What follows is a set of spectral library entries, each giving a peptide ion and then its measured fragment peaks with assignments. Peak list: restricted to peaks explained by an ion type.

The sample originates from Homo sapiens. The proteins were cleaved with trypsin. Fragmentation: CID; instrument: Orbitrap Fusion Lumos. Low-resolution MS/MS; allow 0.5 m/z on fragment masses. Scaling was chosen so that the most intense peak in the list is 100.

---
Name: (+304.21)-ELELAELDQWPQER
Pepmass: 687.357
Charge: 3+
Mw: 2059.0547
peaks:
  430.76: 11  # b_5++
  495.29: 30  # b_6++
  529.33: 87  # y_4
  530.33: 14  # y_4 M+1
  551.87: 26  # b_7++
  609.35: 14  # b_8++
  673.43: 10  # b_9++
  676.40: 10  # b_3
  715.41: 39  # y_5
  716.34: 12  # y_5 M+1
  766.29: 100  # b_10++
  789.45: 8  # b_4
  843.42: 7  # y_6
  860.60: 13  # b_5
  943.41: 9  # b_13++
  958.47: 9  # y_7
  989.61: 21  # b_6
  990.49: 6  # b_6 M+1
Match confidence: almost certain, 99%